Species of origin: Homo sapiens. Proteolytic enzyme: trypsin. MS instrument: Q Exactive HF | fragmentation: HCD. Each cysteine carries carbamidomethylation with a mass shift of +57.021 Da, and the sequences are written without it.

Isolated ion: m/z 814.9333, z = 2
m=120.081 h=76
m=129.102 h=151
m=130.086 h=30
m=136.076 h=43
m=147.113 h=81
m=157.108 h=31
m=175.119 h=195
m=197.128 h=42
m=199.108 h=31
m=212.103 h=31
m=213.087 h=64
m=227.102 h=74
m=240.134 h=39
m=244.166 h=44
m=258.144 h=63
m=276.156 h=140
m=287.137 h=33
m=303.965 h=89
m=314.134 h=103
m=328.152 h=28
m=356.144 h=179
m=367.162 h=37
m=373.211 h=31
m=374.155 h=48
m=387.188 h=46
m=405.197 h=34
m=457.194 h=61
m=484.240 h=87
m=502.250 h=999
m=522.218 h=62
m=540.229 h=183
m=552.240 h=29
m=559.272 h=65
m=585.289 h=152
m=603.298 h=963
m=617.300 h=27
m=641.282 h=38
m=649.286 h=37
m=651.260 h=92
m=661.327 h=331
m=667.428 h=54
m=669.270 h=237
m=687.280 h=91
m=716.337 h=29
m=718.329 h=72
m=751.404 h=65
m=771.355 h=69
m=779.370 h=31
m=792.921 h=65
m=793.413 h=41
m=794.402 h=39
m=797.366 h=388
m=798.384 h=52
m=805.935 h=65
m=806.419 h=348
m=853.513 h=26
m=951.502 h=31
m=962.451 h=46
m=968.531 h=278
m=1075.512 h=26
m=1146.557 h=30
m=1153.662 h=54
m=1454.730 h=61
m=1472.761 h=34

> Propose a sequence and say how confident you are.
RVNLAIWDTAGQER
Estimated confidence: 0.99

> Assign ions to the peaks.
175.119 y1+; 661.327 y6+; 962.451 y8+; 1075.512 y9+; 1146.557 y10+; 1472.761 y13+; 667.428 b6+; 853.513 b7+; 968.531 b8+; 1454.730 b13+; 157.108 y1-H2O+; 287.137 y2-NH3+; 951.502 b8-NH3+; 805.935 p-H2O++; 806.419 p-NH3++

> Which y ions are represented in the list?
y1, y6, y8, y9, y10 and y13.